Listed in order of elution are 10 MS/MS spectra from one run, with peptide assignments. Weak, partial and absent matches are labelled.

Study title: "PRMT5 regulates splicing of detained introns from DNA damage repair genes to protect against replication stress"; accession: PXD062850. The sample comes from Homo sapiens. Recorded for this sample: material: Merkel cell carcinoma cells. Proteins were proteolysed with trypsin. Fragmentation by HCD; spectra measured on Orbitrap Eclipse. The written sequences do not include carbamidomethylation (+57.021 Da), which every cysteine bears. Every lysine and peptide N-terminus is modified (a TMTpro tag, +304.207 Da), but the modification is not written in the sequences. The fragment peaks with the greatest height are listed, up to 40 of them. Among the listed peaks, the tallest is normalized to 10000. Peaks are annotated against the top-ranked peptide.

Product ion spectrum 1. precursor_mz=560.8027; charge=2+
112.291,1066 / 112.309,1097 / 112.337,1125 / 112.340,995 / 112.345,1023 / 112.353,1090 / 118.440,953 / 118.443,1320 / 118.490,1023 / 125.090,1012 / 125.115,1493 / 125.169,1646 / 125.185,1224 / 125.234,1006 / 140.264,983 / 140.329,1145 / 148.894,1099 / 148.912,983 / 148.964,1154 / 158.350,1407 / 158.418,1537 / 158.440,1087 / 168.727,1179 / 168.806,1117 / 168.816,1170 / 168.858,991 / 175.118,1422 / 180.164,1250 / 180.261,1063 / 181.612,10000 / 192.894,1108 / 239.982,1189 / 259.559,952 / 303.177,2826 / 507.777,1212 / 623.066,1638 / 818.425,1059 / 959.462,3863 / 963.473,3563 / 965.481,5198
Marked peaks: none
Sequences that fit: no reliable match

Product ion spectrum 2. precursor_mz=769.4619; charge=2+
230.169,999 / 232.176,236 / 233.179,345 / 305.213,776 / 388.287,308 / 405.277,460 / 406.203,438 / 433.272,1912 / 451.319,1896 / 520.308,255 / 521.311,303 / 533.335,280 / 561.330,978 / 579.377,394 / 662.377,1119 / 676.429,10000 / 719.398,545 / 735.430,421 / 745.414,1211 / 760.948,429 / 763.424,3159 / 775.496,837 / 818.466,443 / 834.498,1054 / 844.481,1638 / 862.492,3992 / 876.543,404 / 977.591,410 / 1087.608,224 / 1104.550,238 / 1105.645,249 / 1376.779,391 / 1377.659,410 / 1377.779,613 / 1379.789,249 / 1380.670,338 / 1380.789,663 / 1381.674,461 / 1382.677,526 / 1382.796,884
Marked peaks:
676.43: y3
862.49: b5
763.42: b4
433.27: b1
451.32: y1
844.48: b5-H2O
745.41: b4-H2O
662.38: b3
834.50: a5
561.33: b2
775.50: y4
305.21: tag ion
405.28: a1
760.95: parent-NH3++
735.43: a4
977.59: y6
876.54: y5
579.38: y2
533.34: a2
1105.65: y7
1087.61: b7
Sequences that fit:
1. QQTTVPQK (highly likely, 90%)

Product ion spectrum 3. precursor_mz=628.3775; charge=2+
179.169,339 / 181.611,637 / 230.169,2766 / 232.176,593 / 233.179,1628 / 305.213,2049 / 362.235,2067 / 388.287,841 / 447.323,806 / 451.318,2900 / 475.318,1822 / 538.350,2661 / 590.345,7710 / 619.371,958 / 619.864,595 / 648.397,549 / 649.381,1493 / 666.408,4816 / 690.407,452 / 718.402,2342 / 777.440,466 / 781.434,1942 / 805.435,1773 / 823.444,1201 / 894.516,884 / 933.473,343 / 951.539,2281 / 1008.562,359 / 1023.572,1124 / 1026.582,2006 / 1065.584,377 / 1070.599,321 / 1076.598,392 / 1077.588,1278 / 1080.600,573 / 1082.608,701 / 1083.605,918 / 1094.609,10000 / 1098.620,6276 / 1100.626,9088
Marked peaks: none
Sequences that fit: no peptide assigned

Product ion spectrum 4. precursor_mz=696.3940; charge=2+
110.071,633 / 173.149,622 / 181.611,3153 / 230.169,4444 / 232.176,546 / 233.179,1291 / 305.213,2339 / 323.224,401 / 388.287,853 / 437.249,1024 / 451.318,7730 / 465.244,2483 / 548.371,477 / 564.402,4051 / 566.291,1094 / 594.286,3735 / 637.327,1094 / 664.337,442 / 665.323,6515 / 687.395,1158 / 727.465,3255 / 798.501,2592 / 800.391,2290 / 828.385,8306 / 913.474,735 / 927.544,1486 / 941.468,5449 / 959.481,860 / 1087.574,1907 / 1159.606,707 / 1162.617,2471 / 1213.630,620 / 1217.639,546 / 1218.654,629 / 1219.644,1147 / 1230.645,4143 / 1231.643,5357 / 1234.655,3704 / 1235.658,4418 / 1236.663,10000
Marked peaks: none
Sequences that fit: no peptide assigned

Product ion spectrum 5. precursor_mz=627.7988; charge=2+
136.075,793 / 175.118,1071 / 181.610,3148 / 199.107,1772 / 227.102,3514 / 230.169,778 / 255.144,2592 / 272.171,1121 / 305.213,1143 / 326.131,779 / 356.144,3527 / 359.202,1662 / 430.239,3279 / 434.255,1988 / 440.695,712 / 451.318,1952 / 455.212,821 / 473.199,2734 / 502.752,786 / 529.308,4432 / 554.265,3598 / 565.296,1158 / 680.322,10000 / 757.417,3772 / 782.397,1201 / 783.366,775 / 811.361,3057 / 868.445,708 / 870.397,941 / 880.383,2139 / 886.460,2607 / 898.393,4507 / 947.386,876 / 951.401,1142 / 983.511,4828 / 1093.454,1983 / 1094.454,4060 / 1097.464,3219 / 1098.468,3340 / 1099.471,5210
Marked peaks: none
Sequences that fit: not identified

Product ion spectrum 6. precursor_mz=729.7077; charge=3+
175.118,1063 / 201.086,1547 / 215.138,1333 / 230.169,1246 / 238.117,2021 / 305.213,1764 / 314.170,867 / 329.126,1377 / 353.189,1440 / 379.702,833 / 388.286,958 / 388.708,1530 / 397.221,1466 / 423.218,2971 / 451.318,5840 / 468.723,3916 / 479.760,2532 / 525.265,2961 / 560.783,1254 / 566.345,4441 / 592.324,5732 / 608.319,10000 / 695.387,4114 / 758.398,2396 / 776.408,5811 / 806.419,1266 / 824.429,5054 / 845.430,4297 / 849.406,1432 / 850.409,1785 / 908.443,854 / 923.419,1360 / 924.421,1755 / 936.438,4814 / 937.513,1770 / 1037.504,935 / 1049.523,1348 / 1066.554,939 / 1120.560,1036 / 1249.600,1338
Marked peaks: none
Sequences that fit: none found

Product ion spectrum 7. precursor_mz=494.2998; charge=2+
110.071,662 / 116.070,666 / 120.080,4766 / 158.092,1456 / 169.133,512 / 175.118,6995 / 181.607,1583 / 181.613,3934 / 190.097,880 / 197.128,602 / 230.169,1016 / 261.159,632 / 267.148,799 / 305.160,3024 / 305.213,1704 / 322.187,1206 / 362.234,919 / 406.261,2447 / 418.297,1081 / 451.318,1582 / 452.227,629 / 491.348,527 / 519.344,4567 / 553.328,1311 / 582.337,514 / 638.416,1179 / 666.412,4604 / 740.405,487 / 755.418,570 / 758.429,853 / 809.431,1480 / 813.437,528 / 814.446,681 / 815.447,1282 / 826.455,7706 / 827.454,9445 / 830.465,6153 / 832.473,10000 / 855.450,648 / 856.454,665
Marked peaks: none
Sequences that fit: unassigned

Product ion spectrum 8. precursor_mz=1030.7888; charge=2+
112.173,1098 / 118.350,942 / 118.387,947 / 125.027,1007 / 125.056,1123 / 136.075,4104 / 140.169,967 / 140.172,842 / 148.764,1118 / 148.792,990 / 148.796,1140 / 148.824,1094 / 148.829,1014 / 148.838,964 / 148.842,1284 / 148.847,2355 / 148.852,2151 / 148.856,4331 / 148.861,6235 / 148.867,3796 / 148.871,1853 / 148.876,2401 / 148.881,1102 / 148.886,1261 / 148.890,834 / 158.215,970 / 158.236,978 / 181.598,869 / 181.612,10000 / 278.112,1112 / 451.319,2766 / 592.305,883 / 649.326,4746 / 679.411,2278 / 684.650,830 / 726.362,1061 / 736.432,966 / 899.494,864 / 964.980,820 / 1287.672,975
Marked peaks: none
Sequences that fit: unassigned

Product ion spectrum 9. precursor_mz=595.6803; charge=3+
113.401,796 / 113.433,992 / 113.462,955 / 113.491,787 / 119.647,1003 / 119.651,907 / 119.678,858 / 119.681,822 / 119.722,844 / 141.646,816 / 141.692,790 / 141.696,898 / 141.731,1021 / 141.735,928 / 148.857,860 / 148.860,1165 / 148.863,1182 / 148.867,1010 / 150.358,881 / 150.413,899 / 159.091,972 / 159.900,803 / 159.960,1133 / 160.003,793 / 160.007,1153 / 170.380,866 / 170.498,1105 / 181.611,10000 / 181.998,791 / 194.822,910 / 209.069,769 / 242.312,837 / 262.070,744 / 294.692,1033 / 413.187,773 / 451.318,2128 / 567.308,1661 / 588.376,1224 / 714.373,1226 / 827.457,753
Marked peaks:
451.32: y1
567.31: b2
714.37: b3
588.38: y2
294.69: y2++
159.09: Imm-W
827.46: b4
Sequences that fit:
1. FDFLLAWHK (more likely than not, 75%)
2. another sequence or form (less likely, 25%)

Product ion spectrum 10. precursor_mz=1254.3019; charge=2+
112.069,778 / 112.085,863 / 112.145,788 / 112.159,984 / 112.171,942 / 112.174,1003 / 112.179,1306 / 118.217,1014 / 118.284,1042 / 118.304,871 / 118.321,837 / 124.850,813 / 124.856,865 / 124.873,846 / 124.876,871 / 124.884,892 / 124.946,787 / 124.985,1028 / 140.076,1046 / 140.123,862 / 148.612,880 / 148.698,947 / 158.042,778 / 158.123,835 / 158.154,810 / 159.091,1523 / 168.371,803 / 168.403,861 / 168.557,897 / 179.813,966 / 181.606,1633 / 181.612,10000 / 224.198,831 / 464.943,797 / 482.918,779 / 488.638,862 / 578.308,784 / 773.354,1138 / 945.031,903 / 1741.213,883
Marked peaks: none
Sequences that fit: unknown